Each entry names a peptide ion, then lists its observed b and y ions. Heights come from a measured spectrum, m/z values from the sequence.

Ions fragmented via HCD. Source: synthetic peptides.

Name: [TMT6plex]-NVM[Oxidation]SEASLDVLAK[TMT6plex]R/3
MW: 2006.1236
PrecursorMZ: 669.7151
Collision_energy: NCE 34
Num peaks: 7
175.119 143 y1
344.213 143 b1
408.287 999 y5²⁺
443.282 71 b2
601.377 143 y9²⁺
665.898 71 y10²⁺
709.414 71 y11²⁺

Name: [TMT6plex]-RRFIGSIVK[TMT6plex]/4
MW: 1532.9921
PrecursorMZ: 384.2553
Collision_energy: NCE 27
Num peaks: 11
238.176 40 y2²⁺
287.187 10 b5³⁺
316.198 190 b6³⁺
345.224 50 b3²⁺
353.892 70 b7³⁺
376.276 999 y1
386.915 20 b8³⁺
430.277 20 b5²⁺
473.793 350 b6²⁺
475.344 370 y2
530.335 490 b7²⁺

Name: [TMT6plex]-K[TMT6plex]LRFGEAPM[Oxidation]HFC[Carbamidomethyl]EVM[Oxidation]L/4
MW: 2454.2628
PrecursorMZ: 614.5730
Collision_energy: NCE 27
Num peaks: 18
132.102 224 y1
279.137 316 y2
378.206 20 y3
420.932 10 b7³⁺
453.283 31 b8³⁺
502.295 51 b9³⁺
547.982 112 b10³⁺
595.377 51 b6²⁺
597.004 163 b11³⁺
630.895 71 b7²⁺
650.348 133 b12³⁺
693.362 999 b13³⁺
726.385 744 b14³⁺
752.939 61 b9²⁺
775.397 296 b15³⁺
821.469 61 b10²⁺
895.003 31 b11²⁺
1039.539 10 b13²⁺

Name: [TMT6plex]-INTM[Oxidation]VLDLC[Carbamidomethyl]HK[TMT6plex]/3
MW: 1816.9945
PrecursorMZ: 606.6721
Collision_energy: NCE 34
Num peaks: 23
257.171 562 y2²⁺
337.186 395 y3²⁺
343.254 125 b1
376.276 812 y1
393.728 416 y4²⁺
451.242 187 y5²⁺
457.297 62 b2
507.784 166 y6²⁺
513.335 999 y2
557.318 42 y7²⁺
558.345 229 b3
673.365 603 y3
705.380 437 b4
738.381 21 y10²⁺
786.449 229 y4
804.449 354 b5
901.476 291 y5
917.533 62 b6
1014.560 62 y6
1032.560 229 b7
1113.629 21 y7
1145.644 62 b8
1305.674 21 b9

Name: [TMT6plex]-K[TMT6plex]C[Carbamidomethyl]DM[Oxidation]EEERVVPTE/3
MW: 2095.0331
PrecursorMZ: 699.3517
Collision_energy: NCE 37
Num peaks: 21
148.060 50 y1
249.108 180 y2
294.218 90 b1²⁺
346.161 390 y3
374.233 60 b2²⁺
431.746 999 b3²⁺
445.229 40 y4
505.264 20 b4²⁺
569.785 40 b5²⁺
587.428 20 b1
634.307 50 b6²⁺
698.828 60 b7²⁺
700.399 90 y6
776.879 30 b8²⁺
826.413 20 b9²⁺
829.441 170 y7
862.486 50 b3
875.947 30 b10²⁺
958.484 60 y8
1087.527 70 y9
1234.562 20 y10

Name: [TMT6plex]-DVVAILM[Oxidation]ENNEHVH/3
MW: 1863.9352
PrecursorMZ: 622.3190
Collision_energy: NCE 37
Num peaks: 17
156.077 300 y1
255.145 70 y2
261.127 30 y4²⁺
345.197 70 b1
392.204 80 y3
444.266 170 b2
513.209 20 y8²⁺
521.247 30 y4
543.334 340 b3
614.371 999 b4
635.290 30 y5
727.455 450 b5
749.333 50 y6
840.539 70 b6
878.375 50 y7
1025.411 30 y8
1138.495 10 y9

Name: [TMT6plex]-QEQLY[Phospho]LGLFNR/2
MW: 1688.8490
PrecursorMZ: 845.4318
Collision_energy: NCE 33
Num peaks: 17
175.119 859 y1
289.162 420 y2
358.229 999 b1
436.230 430 y3
487.271 929 b2
549.314 150 y4
606.336 360 y5
615.330 559 b3
719.420 210 y6
728.414 529 b4
962.450 190 y7
971.444 350 b5
1075.534 240 y8
1084.528 260 b6
1141.549 360 b7
1254.633 280 b8
1332.635 190 y10

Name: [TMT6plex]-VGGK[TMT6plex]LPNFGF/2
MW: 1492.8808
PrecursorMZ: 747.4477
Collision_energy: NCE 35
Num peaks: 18
166.086 30 y1
223.108 50 y2
329.239 559 b1
370.176 50 y3
386.260 120 b2
457.315 779 b5²⁺
505.842 40 b6²⁺
562.863 999 b7²⁺
581.272 210 y5
636.397 410 b8²⁺
664.908 310 b9²⁺
694.356 70 y6
800.539 200 b4
913.624 140 b5
1051.614 20 y7
1108.635 30 y8
1124.719 20 b7
1165.657 180 y9

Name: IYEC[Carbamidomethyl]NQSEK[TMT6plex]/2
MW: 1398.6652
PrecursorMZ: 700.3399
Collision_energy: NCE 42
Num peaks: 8
277.155 360 b2
376.276 999 y1
406.197 80 b3
505.318 509 y2
592.350 939 y3
720.409 250 y4
834.452 280 y5
994.482 130 y6

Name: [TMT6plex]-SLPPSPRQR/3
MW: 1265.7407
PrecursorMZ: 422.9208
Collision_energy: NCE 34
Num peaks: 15
175.119 290 y1
278.669 100 y4²⁺
303.178 40 y2
317.202 100 b1
370.712 40 y6²⁺
419.238 340 y7²⁺
430.286 999 b2
475.780 70 y8²⁺
482.793 70 b7²⁺
527.339 30 b3
546.822 70 b8²⁺
556.331 320 y4
711.424 50 b5
740.416 60 y6
837.469 30 y7

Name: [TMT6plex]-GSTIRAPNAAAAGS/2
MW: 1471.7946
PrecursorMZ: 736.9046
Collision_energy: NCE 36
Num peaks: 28
106.050 20 y1
163.071 80 y2
234.108 50 y3
287.192 70 b1
305.146 30 y4
374.224 50 b2
376.183 10 y5
456.777 10 b7²⁺
475.271 60 b3
513.798 110 b8²⁺
549.317 200 b9²⁺
584.835 619 b10²⁺
588.355 70 b4
620.354 999 b11²⁺
655.873 759 b12²⁺
658.315 50 y8
684.383 480 b13²⁺
729.353 30 y9
744.457 60 b5
815.494 30 b6
885.454 30 y10
998.538 20 y11
1026.589 20 b8
1097.626 20 b9
1099.585 30 y12
1168.664 40 b10
1186.617 30 y13
1239.701 40 b11

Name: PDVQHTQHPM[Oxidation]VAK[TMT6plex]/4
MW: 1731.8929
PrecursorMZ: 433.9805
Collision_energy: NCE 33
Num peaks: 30
213.087 260 b2
289.140 70 b5²⁺
312.155 110 b3
315.151 40 b8³⁺
339.664 40 b6²⁺
347.212 60 y4²⁺
347.502 60 b9³⁺
376.276 619 y1
395.738 869 y5²⁺
396.514 140 b10³⁺
403.693 40 b7²⁺
431.903 60 y9³⁺
440.214 120 b4
447.313 999 y2
464.268 40 y6²⁺
472.223 480 b8²⁺
507.612 20 y11³⁺
520.749 30 b9²⁺
528.297 50 y7²⁺
545.954 150 y12³⁺
546.381 839 y3
577.273 60 b5
578.821 170 y8²⁺
594.267 70 b10²⁺
647.350 130 y9²⁺
678.321 30 b6
693.417 80 y4
790.469 100 y5
806.379 120 b7
943.438 20 b8